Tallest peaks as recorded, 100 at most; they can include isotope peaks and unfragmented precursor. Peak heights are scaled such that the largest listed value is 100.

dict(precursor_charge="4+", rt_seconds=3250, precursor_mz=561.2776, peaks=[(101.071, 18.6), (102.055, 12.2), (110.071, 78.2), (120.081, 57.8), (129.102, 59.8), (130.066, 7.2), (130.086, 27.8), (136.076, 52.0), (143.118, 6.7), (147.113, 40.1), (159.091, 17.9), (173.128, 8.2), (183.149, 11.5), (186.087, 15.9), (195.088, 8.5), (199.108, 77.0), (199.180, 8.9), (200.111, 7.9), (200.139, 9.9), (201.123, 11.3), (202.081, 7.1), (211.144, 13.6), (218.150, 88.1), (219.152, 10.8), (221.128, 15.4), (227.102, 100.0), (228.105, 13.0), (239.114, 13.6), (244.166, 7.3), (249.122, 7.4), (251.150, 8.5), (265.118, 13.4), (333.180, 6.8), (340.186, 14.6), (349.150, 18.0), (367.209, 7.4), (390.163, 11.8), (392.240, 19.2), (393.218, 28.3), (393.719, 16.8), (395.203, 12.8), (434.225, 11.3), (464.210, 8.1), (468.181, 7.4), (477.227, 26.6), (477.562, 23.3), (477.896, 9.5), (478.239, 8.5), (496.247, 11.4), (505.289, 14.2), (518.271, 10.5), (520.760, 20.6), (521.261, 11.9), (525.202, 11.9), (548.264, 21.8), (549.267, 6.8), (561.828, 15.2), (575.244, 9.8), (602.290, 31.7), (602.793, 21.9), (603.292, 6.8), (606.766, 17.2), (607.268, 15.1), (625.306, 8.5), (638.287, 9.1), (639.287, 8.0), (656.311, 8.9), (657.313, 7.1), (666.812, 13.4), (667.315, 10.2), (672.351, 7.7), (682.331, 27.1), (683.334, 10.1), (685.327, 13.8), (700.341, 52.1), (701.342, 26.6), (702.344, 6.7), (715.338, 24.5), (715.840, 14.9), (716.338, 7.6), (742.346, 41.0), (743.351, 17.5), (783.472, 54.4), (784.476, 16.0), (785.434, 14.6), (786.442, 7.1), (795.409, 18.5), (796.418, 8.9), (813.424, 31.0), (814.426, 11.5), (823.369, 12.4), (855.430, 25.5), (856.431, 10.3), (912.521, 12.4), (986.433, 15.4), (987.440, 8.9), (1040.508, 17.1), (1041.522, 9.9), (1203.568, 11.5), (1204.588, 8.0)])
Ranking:
1. GSLHTFGLPEYGQLGHNTDAK - 99%
Modifications: none
Calculated mass: 2241.0814 Da
Precursor mass error: -0.1 ppm
Share of listed intensity explained: 78%
Cleavages seen: 15 of 20
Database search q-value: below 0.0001
From protein: CG9135 protein (Dmel\CG9135, Q9VMI5)
Peak labels: imm Q 101.07, imm E 102.06, imm H 110.07, imm F 120.08, y1-H2O 129.10, y1-NH3 130.09, imm Y 136.08, y1 147.11, LP-CO internal 183.15, GQ internal 186.09, GH internal 195.09, PE-CO internal 199.11, PE-CO internal isotope 200.11, y2-H2O 200.14, y2-NH3 201.12, LP internal 211.14, y2 218.15, y2 isotope 219.15, TF-CO internal 221.13, PE internal 227.10, PE internal isotope 228.11, HT internal 239.11, TF internal 249.12, LH internal 251.15, y3 333.18, LPE internal 340.19, YGQ internal 349.15, a4 367.21, PEY internal 390.16, b4 395.20, y4 434.23, HNTD internal 468.18, y13+++ 477.23, y13+++ isotope 477.56, y13+++ 2nd isotope 477.90, b5-H2O 478.24, b5 496.25, y10++ 520.76, y10++ isotope 521.26, y5 548.26, y5 isotope 549.27, PEYGQ internal 575.24, y11++ 602.29, y11++ isotope 602.79, y11++ 2nd isotope 603.29, b6-H2O 625.31, y12++ 666.81, y12++ isotope 667.32, b7-H2O 682.33, b7-H2O isotope 683.33, y6 685.33, b7 700.34, b7 isotope 701.34, b7 2nd isotope 702.34, y13++ 715.34, y13++ isotope 715.84, y13++ 2nd isotope 716.34, y7 742.35, y7 isotope 743.35, a8 785.43, a8 isotope 786.44, b8-H2O 795.41, b8-H2O isotope 796.42, b8 813.42, b8 isotope 814.43, y8 855.43, y8 isotope 856.43, y10 1040.51, y11 1203.57

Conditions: The sample is from Drosophila melanogaster. The proteins were cleaved with trypsin. The instrument was Q Exactive, and the fragmentation method was HCD.